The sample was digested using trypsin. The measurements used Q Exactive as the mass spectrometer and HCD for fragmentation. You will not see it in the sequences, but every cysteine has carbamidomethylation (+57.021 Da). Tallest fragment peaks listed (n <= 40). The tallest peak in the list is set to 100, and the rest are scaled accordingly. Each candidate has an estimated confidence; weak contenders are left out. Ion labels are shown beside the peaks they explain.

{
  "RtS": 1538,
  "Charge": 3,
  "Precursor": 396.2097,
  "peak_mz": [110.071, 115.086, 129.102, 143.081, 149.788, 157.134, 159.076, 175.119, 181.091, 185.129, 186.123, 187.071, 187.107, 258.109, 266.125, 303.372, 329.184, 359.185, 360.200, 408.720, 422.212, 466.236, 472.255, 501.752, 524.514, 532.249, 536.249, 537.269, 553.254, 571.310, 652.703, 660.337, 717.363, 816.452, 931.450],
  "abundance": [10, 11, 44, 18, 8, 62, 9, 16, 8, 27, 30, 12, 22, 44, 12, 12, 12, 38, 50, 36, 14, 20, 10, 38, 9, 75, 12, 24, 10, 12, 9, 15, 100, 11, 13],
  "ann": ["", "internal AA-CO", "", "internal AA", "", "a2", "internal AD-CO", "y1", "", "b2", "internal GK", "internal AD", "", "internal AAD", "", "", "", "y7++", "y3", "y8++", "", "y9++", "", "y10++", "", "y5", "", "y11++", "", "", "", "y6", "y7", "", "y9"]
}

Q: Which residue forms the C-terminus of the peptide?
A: Arginine, symbol R.

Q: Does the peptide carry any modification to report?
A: None to report.

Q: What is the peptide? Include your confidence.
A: LAADVGKGDGQR
Estimated confidence: confident

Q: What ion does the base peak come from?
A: The signal at m/z 717.363 is annotated y7: the last 7 residues (GKGDGQR), charge 1+.